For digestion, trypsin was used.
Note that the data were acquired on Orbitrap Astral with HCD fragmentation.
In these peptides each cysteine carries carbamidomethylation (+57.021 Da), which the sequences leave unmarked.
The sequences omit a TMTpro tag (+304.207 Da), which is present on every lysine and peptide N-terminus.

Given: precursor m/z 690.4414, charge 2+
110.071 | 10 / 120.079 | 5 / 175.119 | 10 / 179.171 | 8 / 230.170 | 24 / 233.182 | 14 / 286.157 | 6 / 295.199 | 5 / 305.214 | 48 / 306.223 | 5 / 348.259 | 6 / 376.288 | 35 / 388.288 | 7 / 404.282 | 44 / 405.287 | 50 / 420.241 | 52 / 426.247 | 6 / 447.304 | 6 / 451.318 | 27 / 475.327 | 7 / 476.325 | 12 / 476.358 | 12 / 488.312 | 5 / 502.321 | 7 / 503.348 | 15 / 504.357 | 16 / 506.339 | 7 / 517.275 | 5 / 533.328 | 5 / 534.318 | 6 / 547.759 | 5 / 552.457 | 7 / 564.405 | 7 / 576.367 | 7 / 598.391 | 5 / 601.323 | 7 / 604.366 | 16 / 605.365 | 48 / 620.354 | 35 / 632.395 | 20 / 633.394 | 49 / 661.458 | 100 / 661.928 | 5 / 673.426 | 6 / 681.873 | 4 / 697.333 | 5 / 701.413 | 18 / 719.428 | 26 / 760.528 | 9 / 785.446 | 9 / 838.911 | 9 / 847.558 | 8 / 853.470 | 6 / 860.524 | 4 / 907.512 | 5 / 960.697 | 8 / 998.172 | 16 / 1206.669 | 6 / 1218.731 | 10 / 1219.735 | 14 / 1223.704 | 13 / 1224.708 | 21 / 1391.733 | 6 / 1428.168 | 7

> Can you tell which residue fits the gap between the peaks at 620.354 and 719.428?
They sit 99.074 apart, and that matches valine (V) (residue mass 99.068).

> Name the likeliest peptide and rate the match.
DLSVPLK, 0.98

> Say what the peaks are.
305.214 [whole tag], 420.241 [b1], 451.318 [y1], 533.328 [b2], 564.405 [y2], 620.354 [b3], 661.458 [y3], 701.413 [b4-H2O], 719.428 [b4], 760.528 [y4], 847.558 [y5]

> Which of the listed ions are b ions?
b1, b2, b3 and b4.

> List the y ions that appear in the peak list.
y1, y2, y3, y4 and y5.

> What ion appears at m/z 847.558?
The peak at m/z 847.558 is y5: the last 5 residues (SVPLK), charge 1+.

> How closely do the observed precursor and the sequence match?
m/z (calc) = 690.4413; error = +0.1 ppm.